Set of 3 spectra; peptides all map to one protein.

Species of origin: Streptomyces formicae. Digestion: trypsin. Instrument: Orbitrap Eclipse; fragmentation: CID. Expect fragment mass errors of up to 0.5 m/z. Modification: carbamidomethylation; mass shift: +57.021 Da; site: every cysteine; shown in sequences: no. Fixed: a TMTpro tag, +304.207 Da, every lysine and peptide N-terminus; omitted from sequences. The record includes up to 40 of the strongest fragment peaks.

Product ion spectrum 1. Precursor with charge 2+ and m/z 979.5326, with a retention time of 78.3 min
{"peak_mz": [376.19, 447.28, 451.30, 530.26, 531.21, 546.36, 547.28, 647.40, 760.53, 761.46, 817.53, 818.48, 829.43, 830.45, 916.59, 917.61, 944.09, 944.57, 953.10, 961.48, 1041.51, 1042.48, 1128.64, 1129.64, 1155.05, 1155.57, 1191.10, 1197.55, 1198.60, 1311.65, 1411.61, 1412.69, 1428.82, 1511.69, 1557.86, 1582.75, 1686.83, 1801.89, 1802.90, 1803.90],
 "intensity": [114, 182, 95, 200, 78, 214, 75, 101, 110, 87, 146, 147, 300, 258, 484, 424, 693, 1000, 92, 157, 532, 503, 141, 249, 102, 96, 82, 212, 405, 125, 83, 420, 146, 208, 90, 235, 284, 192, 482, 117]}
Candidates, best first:
#1 AAPELMPDAVEELLR (confidence 0.98)
Ion assignments: 376.19 b1; 447.28 b2; 530.26 y4; 531.21 y4 M+1; 829.43 y7; 944.57 y8; 1041.51 y9; 1129.64 b8; 1155.57 y10-17; 1428.82 b11; 1511.69 y13; 1557.86 b12; 1582.75 y14

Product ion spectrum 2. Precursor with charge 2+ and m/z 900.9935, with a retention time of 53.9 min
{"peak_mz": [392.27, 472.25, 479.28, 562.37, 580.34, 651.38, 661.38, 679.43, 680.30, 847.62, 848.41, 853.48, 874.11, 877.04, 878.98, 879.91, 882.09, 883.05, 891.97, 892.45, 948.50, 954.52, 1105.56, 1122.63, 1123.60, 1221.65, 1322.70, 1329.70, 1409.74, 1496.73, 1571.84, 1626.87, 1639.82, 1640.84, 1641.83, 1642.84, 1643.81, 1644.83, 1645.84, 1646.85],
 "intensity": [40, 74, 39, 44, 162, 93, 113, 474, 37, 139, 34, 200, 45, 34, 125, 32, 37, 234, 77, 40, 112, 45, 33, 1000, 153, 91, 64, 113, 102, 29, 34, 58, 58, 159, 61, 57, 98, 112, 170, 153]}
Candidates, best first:
#1 SSTVPATPNGLPAER (confidence 0.99)
Ion assignments: 392.27 b1; 472.25 y4; 479.28 b2; 562.37 b3-18; 580.34 b3; 651.38 a4; 661.38 b4-18; 679.43 b4; 680.30 b4 M+1; 847.62 b6; 853.48 y8; 891.97 precursor-18(2+); 948.50 b7; 954.52 y9; 1105.56 y11-17; 1122.63 y11; 1123.60 y11 M+1; 1221.65 y12; 1322.70 y13; 1329.70 b11; 1409.74 y14; 1626.87 b14

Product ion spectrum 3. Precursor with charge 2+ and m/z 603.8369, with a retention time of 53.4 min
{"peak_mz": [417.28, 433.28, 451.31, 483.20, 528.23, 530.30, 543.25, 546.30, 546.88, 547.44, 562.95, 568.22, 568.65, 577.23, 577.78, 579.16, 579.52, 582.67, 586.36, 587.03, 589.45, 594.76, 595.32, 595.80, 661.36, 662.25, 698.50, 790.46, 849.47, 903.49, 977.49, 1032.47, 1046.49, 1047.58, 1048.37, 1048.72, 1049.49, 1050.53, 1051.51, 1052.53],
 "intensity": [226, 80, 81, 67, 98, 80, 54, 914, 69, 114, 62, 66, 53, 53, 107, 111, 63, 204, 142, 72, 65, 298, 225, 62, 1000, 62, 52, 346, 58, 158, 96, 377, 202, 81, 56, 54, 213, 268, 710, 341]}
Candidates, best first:
#1 QLDELER (confidence 0.99)
Ion assignments: 417.28 y3; 433.28 b1; 528.23 y4-18 or b2-18; 546.30 y4; 594.76 precursor-18(2+); 661.36 y5 or b3; 790.46 b4; 903.49 b5; 1032.47 b6

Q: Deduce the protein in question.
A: Putative cytochrome P450 hydroxylase (KY5_3091c, A0A291Q8T4).

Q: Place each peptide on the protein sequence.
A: SSTVPATPNGLPAER (2-16), QLDELER (135-141), AAPELMPDAVEELLR (271-285).

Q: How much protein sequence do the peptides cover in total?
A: Out of 410 residues, 37; that is 9%.